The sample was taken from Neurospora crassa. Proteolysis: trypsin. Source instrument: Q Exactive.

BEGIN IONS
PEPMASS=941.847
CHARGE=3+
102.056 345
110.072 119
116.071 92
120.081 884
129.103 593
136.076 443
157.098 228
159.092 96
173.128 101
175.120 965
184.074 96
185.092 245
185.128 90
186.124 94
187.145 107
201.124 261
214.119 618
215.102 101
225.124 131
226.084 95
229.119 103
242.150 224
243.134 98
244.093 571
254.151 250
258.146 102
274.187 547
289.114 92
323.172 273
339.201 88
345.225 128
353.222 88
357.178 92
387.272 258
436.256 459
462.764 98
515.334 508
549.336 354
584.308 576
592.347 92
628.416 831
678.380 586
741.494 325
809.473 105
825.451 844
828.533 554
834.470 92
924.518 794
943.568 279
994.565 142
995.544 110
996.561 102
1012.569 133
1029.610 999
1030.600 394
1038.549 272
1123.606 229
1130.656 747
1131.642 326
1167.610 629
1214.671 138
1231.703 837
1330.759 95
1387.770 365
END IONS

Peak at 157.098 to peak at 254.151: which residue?
Between the peaks lies a gap of 97.053, matching proline (P), for which the residue mass is 97.053.

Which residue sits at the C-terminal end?
R (arginine).

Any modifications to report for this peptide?
None.

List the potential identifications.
{"GVPPGAILEFVNELGVTTSNSIIQIVR": "90%"}

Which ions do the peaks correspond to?
mz,ion
102.056,immonium E
120.081,immonium F
129.103,a2
157.098,b2
173.128,int(VT-CO)
175.120,y1
185.128,int(AI)
186.124,int(VN-CO)
201.124,int(VT)
214.119,int(VN)
225.124,int(LE-H2O)
226.084,int(NE-H2O)
242.150,int(IQ)
243.134,int(LE)
244.093,int(NE)
254.151,b3
258.146,int(GVT)
274.187,y2
289.114,int(SNS)
323.172,int(PPGA)
339.201,int(PGAI)
357.178,int(NEL)
387.272,y3
436.256,int(PPGAI)
515.334,y4
592.347,b7
628.416,y5
741.494,y6
828.533,y7
834.470,b9
995.544,y18²⁺
1012.569,y9-NH3
1029.610,y9
1130.656,y10
1214.671,y11-NH3
1231.703,y11
1330.759,y12

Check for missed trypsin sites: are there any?
None present.